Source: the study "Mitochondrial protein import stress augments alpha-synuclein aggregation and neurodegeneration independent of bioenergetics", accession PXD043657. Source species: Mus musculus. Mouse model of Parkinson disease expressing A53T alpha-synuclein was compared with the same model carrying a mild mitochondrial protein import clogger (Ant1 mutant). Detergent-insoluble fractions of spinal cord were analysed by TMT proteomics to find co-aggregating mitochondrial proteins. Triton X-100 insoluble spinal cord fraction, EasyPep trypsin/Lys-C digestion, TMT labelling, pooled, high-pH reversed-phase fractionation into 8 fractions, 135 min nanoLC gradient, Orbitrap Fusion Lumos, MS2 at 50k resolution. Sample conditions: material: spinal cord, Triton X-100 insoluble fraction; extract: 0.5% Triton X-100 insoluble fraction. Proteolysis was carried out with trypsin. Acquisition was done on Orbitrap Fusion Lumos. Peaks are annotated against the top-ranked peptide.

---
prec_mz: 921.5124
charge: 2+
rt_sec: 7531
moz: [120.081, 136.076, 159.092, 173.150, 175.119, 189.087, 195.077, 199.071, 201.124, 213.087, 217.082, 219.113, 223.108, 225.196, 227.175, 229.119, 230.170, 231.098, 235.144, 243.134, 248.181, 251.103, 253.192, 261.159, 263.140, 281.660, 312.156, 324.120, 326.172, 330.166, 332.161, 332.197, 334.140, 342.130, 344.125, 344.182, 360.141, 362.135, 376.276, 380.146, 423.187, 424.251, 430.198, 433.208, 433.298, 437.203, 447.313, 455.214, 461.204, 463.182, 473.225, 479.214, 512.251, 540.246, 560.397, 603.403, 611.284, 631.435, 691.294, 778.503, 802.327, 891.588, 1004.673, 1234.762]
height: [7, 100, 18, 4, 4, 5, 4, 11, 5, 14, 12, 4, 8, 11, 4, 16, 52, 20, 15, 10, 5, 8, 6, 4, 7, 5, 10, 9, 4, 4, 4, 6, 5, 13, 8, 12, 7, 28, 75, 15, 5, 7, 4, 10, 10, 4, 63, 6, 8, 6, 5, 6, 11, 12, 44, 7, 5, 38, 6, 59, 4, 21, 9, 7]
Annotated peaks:
376.276 → y1 +K[+229.1629]
447.313 → y2 +A
560.397 → y3 +L
631.435 → y4 +A
778.503 → y5 +F
891.588 → y6 +I
1004.673 → y7 +L
1234.762 → y9 +TE
217.082 → b2 +ES
380.146 → b3 +Y
479.214 → b4 +V
199.071 → b2-H2O
362.135 → b3-H2O
461.204 → b4-H2O
691.294 → b6-H2O
189.087 → a2
201.124 → int. VE-CO
213.087 → int. ET-H2O
219.113 → int. FA
223.108 → int. SY-CO
227.175 → int. LI
229.119 → int. VE
231.098 → int. ET
235.144 → int. YV-CO
243.134 → int. EL
251.103 → int. SY
261.159 → int. IF
263.140 → int. YV
312.156 → int. VET-H2O
326.172 → int. TEL-H2O
330.166 → int. VET
332.197 → int. IFA
342.130 → int. ETE-H2O
344.182 → int. TEL
360.141 → int. ETE
473.225 → int. ETEL
120.081 → Imm-F
136.076 → Imm-Y
230.170 → cleaved tag
Shortlist: {"ESYVETELIFALAK[+229.1629]": "99%"}
Mods: a TMT 6/10/11-plex tag on K14
Theoretical neutral mass: 1841.0025 Da
Precursor mass error: +4.2 ppm
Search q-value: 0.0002
Neutral mass: 1841.010 Da
Residues whose order the peaks leave open: E1-S2, T6-E7